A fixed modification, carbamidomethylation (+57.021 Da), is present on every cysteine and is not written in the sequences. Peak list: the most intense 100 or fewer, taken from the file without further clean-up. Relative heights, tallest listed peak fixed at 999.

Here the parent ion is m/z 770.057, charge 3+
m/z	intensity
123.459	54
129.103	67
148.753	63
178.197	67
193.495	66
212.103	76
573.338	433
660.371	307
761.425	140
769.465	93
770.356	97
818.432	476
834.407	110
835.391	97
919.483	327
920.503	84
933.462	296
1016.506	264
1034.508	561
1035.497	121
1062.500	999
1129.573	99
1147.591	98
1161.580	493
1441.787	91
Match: WAHPVQDVEVLDTGTSPTLSR
Chance of being right: 90%
Modifications: none; Chemical formula: C101H158N28O34; Calculated mass: 2307.1495 Da; Share of listed intensity explained: 83%; Cleavages seen: 10 of 20; Source protein: Rho guanine nucleotide exchange factor 10 (LOC113498649, A0A7E5W1P5); Protein positions: 412-432; Protein's organism: Trichoplusia ni; Measured neutral mass: 2307.149 Da; Order taken from the database: W1-D7, P17-R21
Fragment annotation: 1062.500 (b9), 1034.508 (y10), 1161.580 (b10), 818.432 (y8), 573.338 (y5), 919.483 (y9), 660.371 (y6), 933.462 (b8), 1016.506 (y10-H2O), 761.425 (y7), 834.407 (b7), 1129.573 (y11-H2O), 1147.591 (y11)

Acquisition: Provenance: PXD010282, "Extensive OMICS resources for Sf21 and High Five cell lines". The study covers Spodoptera frugiperda and Trichoplusia ni. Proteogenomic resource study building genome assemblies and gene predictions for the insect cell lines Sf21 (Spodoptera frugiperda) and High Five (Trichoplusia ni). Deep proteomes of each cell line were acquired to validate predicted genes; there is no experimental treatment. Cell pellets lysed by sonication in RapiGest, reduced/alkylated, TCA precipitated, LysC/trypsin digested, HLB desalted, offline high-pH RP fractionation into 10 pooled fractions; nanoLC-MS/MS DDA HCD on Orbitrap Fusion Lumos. Sample details: strain: High Five; material: cells; extract: tryptic peptides, high pH reversed-phase prefractionated; method: MaxQuant Andromeda peak list, HCD FTMS. Proteolytic enzyme: trypsin. Fragments with a clear isotope pattern were recalculated as singly charged ions.